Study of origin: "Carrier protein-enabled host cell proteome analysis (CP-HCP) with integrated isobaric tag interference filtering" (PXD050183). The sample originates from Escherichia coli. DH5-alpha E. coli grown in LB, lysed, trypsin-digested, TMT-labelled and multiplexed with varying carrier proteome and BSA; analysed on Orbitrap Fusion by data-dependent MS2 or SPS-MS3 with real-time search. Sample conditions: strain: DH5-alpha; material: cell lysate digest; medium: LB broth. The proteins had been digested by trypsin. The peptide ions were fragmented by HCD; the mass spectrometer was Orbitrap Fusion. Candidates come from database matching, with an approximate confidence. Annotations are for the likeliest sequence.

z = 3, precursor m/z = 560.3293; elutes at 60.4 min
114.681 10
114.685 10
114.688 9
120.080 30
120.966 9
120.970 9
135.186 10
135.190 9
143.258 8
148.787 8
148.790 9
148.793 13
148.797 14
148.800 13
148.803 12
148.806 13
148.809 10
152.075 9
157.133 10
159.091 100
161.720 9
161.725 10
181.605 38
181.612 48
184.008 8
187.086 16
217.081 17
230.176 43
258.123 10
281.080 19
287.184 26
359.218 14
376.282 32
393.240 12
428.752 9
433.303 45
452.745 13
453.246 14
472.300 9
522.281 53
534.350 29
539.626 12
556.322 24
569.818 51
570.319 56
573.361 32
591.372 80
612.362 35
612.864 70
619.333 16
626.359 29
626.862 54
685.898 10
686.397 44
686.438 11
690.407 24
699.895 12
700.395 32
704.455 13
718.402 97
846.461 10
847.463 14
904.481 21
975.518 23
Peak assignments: 376.282 y1 +K[+229.1629] | 433.303 y2 +G | 534.350 y3 +T | 591.372 y4 +G | 704.455 y5 +I | 393.240 b1 +[+229.1629]-Y | 522.281 b2 +E | 619.333 b3 +P | 718.402 b4 +V | 904.481 b5 +W | 975.518 b6 +A | 573.361 y4-H2O | 287.184 y4-H2O²⁺ | 686.438 y5-H2O | 700.395 b4-H2O | 690.407 a4 | 159.091 immonium W
Interpretation: [+229.1629]-YEPVWAIGTGK[+229.1629]
Assignment confidence: 0.99
Alternative assignments: none close
Formula: C74[13C]8H125N15[15N]2O20; Monoisotopic mass: 1677.9496 Da; Precursor error: +9.8 ppm; Intensity explained: 41%; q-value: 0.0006; Taxon: Escherichia coli; Precursor neutral mass: 1677.966 Da